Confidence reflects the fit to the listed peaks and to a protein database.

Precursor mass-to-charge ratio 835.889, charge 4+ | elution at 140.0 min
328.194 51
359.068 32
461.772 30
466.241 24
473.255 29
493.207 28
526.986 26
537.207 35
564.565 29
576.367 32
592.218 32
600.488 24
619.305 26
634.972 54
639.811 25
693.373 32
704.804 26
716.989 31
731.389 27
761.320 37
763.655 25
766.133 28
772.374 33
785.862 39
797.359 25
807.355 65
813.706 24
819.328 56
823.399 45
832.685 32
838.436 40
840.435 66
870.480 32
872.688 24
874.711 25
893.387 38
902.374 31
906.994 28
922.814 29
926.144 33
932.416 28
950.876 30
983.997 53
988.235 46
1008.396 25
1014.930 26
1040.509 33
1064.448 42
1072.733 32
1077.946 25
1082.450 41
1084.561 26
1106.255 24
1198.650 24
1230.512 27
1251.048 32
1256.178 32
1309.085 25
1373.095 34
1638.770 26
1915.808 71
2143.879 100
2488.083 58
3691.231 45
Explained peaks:
807.355 y7
1915.808 y15
1014.930 y16^2+
2143.879 y17
1251.048 y20^2+
840.435 b8
1084.561 b10
1064.448 y9-H2O
823.399 b8-NH3
Match: VDIVAINDPFIDLNYM(+15.99)VYM(+15.99)FQYDSTHGK
Confidence: 60%
Neutral mass: 3339.527 Da

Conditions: The biological material was derived from Homo sapiens. Digestion was done with trypsin. The experiment used timsTOF Pro 2 as its mass spectrometer.